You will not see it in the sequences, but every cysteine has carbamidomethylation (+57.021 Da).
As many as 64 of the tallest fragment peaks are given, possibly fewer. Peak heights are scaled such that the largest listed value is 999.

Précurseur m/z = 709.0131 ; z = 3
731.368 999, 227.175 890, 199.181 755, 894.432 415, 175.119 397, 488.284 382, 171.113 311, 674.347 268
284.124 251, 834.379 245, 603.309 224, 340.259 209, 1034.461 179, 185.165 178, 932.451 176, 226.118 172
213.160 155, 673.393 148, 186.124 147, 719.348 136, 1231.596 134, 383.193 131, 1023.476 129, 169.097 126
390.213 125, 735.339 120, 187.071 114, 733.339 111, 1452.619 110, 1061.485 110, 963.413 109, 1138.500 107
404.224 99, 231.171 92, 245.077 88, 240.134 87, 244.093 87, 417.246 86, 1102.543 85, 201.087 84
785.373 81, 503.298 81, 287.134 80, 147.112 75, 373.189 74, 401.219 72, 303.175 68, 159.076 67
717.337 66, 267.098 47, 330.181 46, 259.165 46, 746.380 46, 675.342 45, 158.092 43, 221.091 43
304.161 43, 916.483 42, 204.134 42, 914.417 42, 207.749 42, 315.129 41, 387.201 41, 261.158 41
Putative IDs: no peptide assigned
Neutral mass: 2124.017 Da

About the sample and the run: The sample material stems from Taeniopygia guttata. Gonads dounced in RIPA buffer, 150 µg protein run on NuPAGE gel, 4 molecular-weight fractions per sample, in-gel trypsin digestion, StageTip desalting; EASY-nLC 1200 C18 215-min gradient, Q Exactive HF Top20 DDA, MaxQuant LFQ. Experimental condition: run type: fraction series; extract: RIPA buffer protein extract, SDS-PAGE in-gel tryptic digest. Protease: trypsin. Fragmented by HCD.